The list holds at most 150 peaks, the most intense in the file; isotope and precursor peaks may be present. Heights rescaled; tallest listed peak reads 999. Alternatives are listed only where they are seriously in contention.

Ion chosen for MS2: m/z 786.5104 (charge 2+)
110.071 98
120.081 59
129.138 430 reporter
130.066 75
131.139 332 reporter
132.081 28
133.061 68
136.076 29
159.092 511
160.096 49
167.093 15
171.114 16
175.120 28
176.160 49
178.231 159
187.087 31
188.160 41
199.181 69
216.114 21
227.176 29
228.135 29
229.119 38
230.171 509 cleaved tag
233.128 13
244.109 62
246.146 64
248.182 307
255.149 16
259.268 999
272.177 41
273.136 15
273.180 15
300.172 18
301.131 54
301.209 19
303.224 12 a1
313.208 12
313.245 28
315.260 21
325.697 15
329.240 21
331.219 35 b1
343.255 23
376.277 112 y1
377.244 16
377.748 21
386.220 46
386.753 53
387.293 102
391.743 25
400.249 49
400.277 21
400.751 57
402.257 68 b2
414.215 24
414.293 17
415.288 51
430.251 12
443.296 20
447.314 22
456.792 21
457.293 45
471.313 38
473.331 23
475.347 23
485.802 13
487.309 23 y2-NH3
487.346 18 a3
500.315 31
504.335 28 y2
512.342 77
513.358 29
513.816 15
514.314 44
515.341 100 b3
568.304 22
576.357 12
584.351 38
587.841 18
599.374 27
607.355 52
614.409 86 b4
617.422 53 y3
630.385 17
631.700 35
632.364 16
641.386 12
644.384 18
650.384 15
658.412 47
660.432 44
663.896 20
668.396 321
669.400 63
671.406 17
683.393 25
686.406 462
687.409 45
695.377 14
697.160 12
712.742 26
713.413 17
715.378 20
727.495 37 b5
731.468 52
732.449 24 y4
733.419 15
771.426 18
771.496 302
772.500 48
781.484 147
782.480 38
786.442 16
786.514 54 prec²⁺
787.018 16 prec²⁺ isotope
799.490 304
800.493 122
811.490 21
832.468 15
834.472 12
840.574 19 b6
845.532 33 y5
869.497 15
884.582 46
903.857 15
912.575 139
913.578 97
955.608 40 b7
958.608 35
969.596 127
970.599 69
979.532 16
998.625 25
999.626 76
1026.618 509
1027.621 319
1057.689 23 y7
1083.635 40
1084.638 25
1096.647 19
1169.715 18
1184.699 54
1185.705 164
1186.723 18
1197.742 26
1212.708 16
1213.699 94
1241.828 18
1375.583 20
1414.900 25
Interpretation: (tmt)-TALVIIDLQK(tmt) (confidence 0.90)
Precursor error: -0.1 ppm | Intensity explained: 19% | Taxon: Bacillus subtilis | Precursor neutral mass: 1571.006 Da | Residues the ladder does not order: none

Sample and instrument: Organism(s): Bacillus subtilis PY79. enzyme=trypsin. Instrument used: Orbitrap Fusion.